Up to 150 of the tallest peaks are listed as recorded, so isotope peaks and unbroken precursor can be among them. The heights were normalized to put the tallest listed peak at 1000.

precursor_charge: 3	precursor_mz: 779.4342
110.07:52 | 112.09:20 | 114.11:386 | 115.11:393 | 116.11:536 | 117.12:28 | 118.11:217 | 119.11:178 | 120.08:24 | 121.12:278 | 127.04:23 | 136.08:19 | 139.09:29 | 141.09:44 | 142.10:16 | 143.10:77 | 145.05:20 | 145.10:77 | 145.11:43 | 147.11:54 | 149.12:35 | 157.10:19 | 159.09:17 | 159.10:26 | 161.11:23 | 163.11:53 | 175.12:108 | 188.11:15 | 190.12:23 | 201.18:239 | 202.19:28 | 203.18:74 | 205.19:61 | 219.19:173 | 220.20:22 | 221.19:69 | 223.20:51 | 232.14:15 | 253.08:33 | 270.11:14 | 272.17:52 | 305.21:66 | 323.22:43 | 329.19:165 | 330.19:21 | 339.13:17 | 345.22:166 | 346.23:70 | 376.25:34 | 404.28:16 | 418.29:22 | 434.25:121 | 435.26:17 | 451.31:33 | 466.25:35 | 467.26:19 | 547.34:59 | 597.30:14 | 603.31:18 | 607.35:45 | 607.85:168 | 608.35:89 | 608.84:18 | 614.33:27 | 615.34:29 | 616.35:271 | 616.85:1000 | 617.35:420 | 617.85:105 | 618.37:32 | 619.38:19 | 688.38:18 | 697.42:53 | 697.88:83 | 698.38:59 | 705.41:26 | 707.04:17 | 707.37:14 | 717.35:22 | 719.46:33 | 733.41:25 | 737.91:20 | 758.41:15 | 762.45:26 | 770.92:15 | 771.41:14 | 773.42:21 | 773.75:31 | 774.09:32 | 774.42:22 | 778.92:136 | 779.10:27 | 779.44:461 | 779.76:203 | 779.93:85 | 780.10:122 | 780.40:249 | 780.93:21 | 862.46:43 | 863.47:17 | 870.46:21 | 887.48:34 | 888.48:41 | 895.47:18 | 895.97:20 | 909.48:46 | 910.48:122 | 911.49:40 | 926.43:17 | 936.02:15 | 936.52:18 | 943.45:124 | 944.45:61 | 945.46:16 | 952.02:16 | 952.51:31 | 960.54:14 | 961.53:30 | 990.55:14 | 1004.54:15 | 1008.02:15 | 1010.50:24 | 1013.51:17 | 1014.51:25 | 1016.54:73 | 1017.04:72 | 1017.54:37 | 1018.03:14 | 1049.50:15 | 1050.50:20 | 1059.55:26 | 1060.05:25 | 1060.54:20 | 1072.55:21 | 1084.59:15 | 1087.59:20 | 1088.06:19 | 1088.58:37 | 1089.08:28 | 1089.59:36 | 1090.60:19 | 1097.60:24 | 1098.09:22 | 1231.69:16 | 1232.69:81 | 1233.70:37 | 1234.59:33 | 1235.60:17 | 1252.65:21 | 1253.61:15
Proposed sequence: (itraq8)-ELWEVK(itraq8)PENHHPGR - 0.90
Modifications: an iTRAQ 8-plex tag on the N-terminus and an iTRAQ 8-plex tag on K6
Monoisotopic mass: 2335.2647 Da
Mass error: +6.9 ppm
Share of listed intensity explained: 33%
What each peak is:
* 175.12 = y1
* 232.14 = y2
* 329.19 = y3
* 466.25 = y4
* 603.31 = y5
* 717.35 = y6
* 943.45 = y8
* 688.38 = y9^2+
* 737.91 = y10^2+
* 895.47 = y12^2+
* 952.02 = y13^2+
* 434.25 = b1
* 547.34 = b2
* 733.41 = b3
* 862.46 = b4
* 961.53 = b5
* 697.42 = b6^2+
* 936.02 = b10^2+
* 1004.54 = b11^2+
* 926.43 = y8-NH3
* 705.41 = a3
* 773.42 = prec-H2O^3+
* 110.07 = Imm-H
* 112.09 = Imm-R-NH3
* 159.09 = Imm-W
* 114.11 = tag reporter
* 115.11 = tag reporter
* 116.11 = tag reporter
* 117.12 = tag reporter
* 118.11 = tag reporter
* 119.11 = tag reporter
* 121.12 = tag reporter
* 330.19 = y3 isotope
* 435.26 = b1 isotope
* 467.26 = y4 isotope
* 773.75 = prec-H2O^3+ isotope
* 774.09 = prec-H2O^3+ 2nd isotope
* 774.42 = prec-H2O^3+ 3rd isotope
* 863.47 = b4 isotope
* 895.97 = y12^2+ isotope
* 936.52 = b10^2+ isotope
* 944.45 = y8 isotope
* 945.46 = y8 2nd isotope
* 952.51 = y13^2+ isotope

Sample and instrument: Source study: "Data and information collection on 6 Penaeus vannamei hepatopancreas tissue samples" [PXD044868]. The sample was sourced from Penaeus vannamei. Experimental condition: material: hepatopancreas; treatment: white spot syndrome virus infection; time: 12 h post infection. Proteins were subjected to digestion with trypsin. The peptides were measured on Q Exactive HF.